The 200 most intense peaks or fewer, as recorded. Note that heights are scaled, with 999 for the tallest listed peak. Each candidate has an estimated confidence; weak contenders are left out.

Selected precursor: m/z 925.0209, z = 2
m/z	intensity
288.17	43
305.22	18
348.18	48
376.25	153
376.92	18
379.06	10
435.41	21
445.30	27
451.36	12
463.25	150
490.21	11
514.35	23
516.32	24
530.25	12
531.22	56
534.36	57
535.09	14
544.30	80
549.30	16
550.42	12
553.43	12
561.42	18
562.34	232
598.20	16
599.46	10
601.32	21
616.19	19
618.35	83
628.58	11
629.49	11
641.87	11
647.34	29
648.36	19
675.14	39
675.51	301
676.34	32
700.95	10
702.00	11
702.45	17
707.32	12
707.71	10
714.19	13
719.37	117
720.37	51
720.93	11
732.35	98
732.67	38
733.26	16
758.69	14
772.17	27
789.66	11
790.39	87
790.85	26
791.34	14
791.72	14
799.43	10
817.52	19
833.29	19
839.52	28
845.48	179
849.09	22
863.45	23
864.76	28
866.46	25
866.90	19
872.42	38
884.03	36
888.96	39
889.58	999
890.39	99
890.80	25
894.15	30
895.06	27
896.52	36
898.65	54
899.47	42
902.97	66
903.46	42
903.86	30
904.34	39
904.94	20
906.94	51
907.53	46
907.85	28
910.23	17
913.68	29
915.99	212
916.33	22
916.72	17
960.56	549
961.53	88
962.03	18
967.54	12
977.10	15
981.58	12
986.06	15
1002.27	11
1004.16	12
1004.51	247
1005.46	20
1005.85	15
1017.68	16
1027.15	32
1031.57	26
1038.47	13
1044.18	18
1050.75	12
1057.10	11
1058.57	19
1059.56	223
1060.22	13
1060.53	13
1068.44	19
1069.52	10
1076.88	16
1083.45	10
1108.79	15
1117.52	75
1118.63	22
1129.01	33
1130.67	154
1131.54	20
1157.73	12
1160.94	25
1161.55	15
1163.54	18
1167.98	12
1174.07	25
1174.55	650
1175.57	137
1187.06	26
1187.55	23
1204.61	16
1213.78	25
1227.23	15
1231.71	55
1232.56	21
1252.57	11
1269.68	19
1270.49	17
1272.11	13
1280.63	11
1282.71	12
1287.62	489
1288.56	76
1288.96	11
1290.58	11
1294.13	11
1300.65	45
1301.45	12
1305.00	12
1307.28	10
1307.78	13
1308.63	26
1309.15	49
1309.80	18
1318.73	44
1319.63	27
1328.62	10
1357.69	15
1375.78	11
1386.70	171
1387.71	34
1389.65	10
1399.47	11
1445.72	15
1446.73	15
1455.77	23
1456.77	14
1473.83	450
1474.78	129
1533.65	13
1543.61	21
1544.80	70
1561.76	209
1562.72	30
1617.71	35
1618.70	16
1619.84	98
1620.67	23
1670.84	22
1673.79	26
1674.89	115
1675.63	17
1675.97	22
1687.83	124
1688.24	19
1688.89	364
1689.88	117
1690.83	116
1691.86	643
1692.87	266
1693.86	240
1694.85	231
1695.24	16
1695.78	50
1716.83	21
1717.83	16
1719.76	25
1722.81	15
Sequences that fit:
1. (tmtpro)-ASVLGLDVATSGGEIR 0.99
Modifications: a TMTpro tag on the N-terminus | Chemical formula: C73[13C]7H138N20[15N]2O27 | Theoretical neutral mass: 1848.0277 Da | Error: -0.3 ppm | Observed mass: 1848.027 Da | Stretches of unproven order: G12-E14
Matched peaks: y2 at 288.17, a1 at 348.18, b1 at 376.25, a2 at 435.41, b2-18 at 445.30, b2 at 463.25, y5 at 531.22, a3 at 534.36, b3-18 at 544.30, b3 at 562.34, y6-17 at 601.32, y6 at 618.35, a4 at 647.34, b4 at 675.51, b4+i at 676.34, y7 at 719.37, y7+i at 720.37, b5 at 732.35, y8 at 790.39, b6 at 845.48, y9-17 at 872.42, y9 at 889.58, y9+i at 890.39, precursor-18^2 at 915.99, b7 at 960.56, b7+i at 961.53, y10 at 1004.51, y10+i at 1005.46, b8 at 1059.56, y11 at 1117.52, y11+i at 1118.63, b9 at 1130.67, b9+i at 1131.54, y12 at 1174.55, y12+i at 1175.57, b10-18 at 1213.78, b10 at 1231.71, b10+i at 1232.56, y13 at 1287.62, y13+i at 1288.56, b11-18 at 1300.65, b11-18+i at 1301.45, b11 at 1318.73, b11+i at 1319.63, y14 at 1386.70, y14+i at 1387.71, y15-18 at 1455.77, y15 at 1473.83, y15+i at 1474.78, b14 at 1561.76, b14+i at 1562.72, b15 at 1674.89

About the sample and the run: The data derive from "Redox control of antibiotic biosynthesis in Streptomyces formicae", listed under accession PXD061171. Sample origin: Streptomyces formicae. Cleavage enzyme: trypsin. Instrument: Orbitrap Eclipse (fragmentation by CID). Low-resolution MS/MS; allow 0.5 m/z on fragment masses.